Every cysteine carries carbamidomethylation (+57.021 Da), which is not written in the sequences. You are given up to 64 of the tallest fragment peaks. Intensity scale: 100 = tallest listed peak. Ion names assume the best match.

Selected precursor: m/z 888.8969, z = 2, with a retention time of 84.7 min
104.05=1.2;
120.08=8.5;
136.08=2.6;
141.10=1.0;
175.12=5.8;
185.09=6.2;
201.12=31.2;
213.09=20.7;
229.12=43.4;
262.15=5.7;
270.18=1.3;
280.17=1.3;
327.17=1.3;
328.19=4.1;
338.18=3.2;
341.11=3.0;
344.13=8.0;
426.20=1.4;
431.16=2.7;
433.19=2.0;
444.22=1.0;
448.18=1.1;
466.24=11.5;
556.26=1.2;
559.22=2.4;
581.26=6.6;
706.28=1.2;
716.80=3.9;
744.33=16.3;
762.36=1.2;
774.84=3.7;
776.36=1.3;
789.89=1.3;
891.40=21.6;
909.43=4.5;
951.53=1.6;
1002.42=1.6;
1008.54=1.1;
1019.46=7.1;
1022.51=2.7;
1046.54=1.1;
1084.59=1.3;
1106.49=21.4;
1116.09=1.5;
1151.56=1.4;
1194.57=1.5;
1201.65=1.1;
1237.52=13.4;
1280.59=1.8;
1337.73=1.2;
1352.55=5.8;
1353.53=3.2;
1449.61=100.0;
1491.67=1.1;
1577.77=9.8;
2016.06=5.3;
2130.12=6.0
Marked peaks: y1 at 175.12, y2 at 338.18, y3 at 466.24, y4 at 581.26, y5 at 744.33, y6 at 891.40, y7 at 1019.46, y8 at 1106.49, y9 at 1237.52, y10 at 1352.55, y11 at 1449.61, y12^2 at 774.84, b2 at 229.12, b3 at 328.19, y7-NH3 at 1002.42, y11-NH3^2 at 716.80, a2 at 201.12, internal-PD-CO at 185.09, internal-PD at 213.09, internal-PDM at 344.13, internal-PDMS at 431.16, internal-PDMSQ at 559.22, internal-PDMSQF at 706.28, imm. M at 104.05, imm. F at 120.08, imm. Y at 136.08
Matches:
1. DLVPDMSQFYDQYR: confident
Modified residues: none
Chemical formula: C79H113N19O26S
Monoisotopic mass: 1775.7825 Da
Error: -1.8 ppm
Cleavages seen: 12 of 13
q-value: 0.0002
Order taken from the database: D1-L2
Probable second peptide in the scan: LSPSLEELFESEEIR/2 at m/z 889.45, with y6 at 762.36, y7 at 909.43, y8 at 1022.51, y9 at 1151.56, y10 at 1280.59, y13 at 1577.77

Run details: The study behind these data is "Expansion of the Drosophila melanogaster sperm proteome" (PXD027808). Sample origin: Drosophila melanogaster. Sample conditions: strain: w1118; material: sperm from seminal vesicles; time: 7 days old; medium: cornmeal medium. Protease: trypsin. Tandem mass spectra were obtained on Q Exactive.